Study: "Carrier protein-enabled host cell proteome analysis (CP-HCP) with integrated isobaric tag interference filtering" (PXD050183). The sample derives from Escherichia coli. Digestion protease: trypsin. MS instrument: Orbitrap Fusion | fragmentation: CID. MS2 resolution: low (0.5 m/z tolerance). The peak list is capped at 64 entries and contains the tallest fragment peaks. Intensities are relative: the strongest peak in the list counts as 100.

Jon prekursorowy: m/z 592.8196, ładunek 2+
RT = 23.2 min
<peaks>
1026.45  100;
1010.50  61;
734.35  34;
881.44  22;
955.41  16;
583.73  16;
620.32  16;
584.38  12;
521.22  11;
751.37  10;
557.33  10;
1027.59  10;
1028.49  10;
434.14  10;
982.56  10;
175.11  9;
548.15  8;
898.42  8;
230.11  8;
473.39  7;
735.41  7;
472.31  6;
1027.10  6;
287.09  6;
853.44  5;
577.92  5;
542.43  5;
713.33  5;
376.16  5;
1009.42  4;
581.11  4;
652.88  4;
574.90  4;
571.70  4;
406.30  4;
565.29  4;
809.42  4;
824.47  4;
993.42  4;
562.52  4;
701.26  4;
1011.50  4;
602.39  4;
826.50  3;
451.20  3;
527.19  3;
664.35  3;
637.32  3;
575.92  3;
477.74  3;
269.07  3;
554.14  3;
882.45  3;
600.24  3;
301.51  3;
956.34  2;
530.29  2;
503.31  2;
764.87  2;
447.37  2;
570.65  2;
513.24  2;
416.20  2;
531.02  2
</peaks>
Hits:
- [+229.1629]-GFSVNFER: 0.99
Modifications: a TMT 6/10/11-plex tag on the N-terminus
Molecular formula: C51[13C]4H82N13[15N]O15
Species: Escherichia coli
Observed mass: 1183.625 Da
Order not shown by the fragments: none
Annotated peaks:
b7	1010.50
b5	734.35
b6	881.44
p-H2O++	583.73
b4	620.32
b3	521.22
y6	751.37
b2 or y3-NH3	434.14
a7	982.56
y1	175.11
y4-NH3	548.15
y7	898.42
b5 M+1	735.41
a6	853.44
y6++	376.16
a2	406.30
y4	565.29
b7-NH3	993.42
b7 M+1	1011.50
b4-H2O	602.39
y3	451.20
y5	664.35
b6 M+1	882.45
b3-H2O	503.31
b2-H2O	416.20